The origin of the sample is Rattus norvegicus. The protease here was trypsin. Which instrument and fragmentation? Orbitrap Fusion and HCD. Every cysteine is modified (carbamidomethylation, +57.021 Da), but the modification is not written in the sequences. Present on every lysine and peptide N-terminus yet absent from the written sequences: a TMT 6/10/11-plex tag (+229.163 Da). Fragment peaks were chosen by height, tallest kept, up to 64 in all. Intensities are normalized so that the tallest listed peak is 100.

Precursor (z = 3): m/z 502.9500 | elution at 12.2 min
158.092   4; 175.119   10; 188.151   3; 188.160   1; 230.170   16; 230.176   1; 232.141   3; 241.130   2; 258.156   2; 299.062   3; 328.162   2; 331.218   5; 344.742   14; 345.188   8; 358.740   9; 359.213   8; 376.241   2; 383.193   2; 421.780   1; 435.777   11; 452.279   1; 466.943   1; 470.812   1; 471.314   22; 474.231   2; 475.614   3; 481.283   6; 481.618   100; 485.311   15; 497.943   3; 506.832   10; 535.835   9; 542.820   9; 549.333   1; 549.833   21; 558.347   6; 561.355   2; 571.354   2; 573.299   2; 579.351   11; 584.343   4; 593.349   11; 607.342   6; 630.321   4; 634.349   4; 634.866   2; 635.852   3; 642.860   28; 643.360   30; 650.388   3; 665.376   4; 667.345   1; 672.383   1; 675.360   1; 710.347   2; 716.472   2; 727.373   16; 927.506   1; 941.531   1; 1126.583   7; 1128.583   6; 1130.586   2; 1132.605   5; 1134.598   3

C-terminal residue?
Arginine, written R.

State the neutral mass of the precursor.
1505.828 Da; that is (m/z − 1.00728) times 3.

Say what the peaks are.
mz,ion
158.092,y1-NH3
175.119,y1
230.170,whole tag
258.156,y2-CH4SO
331.218,a1
345.188,y3-CH4SO
358.740,b2(2+)
359.213,b1
383.193,int(PGVE)
435.777,b4(2+)
474.231,y4-CH4SO
481.618,p-CH4SO(3+)
485.311,b5(2+)
549.833,b6(2+)
573.299,y5-CH4SO
584.343,b7-H2O(2+)
593.349,b7(2+)
630.321,y6-CH4SO
716.472,b2
727.373,y7-CH4SO

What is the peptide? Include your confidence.
EKPGVESM(ox)R (99%)

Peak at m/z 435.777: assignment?
m/z 435.777 is assigned as b4(2+), that is, the first 4 residues (EKPG), charge 2+.

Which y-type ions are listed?
y1.